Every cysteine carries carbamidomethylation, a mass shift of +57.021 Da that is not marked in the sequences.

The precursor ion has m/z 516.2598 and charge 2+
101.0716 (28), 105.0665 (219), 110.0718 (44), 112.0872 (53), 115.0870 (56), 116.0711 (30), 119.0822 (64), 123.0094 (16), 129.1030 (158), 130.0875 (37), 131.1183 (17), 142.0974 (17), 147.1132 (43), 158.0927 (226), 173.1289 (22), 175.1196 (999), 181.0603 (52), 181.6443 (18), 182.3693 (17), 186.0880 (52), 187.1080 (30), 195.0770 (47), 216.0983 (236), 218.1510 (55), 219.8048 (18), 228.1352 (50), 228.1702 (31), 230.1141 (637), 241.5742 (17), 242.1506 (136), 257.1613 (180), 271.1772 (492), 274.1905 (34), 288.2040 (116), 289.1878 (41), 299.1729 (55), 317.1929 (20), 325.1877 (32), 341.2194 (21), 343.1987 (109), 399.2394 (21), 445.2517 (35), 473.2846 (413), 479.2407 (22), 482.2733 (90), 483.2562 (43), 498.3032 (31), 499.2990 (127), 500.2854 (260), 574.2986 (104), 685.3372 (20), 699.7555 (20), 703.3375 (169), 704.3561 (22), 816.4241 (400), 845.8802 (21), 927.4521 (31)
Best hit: SQLEEQAAR
Certainty: 99%
Alternative assignments: -
PTMs: none
Elemental formula: C41H70N14O17
Calculated monoisotopic mass: 1030.5043 Da
Backbone bonds with an ion: 6 of 8
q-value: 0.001
Neutral mass: 1030.505 Da
Residues the ladder does not order: S1-Q2
Interpreted peaks: [(175.1196, "y1"), (317.1929, "y3"), (445.2517, "y4"), (574.2986, "y5"), (703.3375, "y6"), (816.4241, "y7"), (216.0983, "b2"), (158.0927, "y1-17"), (927.4521, "y8-17"), (101.0716, "imm. Q"), (112.0872, "imm. R-17")]

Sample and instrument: The material is from Arabidopsis thaliana. Sample conditions: material: aerial tissues of seedlings; time: 2 weeks old; extract: anti-GFP co-immunoprecipitation after formaldehyde crosslinking. Proteins were subjected to digestion with trypsin. For these measurements the instrument was Q Exactive. Processing: isotope clusters collapsed and converted to charge 1; other peaks left as measured.